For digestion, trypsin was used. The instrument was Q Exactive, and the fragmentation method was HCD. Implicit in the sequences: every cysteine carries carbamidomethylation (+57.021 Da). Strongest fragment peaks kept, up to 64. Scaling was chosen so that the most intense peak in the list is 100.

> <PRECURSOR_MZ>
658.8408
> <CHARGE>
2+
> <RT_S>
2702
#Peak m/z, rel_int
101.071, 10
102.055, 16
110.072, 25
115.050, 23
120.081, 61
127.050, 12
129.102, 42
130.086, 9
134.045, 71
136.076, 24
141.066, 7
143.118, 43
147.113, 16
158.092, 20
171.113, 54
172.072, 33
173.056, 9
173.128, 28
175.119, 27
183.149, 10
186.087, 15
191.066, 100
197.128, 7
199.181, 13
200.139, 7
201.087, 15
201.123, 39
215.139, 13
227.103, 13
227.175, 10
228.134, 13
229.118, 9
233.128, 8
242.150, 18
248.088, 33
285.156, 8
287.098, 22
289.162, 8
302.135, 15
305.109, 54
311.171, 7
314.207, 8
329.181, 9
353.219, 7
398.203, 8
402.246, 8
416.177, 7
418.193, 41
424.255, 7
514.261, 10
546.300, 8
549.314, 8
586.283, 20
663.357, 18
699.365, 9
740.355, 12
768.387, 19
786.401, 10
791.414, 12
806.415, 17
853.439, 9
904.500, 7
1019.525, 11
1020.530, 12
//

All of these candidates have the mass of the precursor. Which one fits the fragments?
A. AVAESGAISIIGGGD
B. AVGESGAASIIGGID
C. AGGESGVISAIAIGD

Choice A (AVAESGAISIIGGGD).

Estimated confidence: very likely, 95%
Peaks accounted for:
immonium E: 102.055
int. GG: 115.050
y1: 134.045
a2: 143.118
b2: 171.113
int. GGG: 172.072
y2-H2O: 173.056
int. IS-CO: 173.128
y2: 191.066
int. II-CO: 199.181
int. AE: 201.087
int. IS: 201.123
int. II: 227.175
int. IGG: 228.134
b3: 242.150
y3: 248.088
int. IGGG: 285.156
y4-H2O: 287.098
y4: 305.109
int. ISI: 314.207
int. SGAI: 329.181
y5: 418.193
b7: 586.283
b8: 699.365
b9-H2O: 768.387
b9: 786.401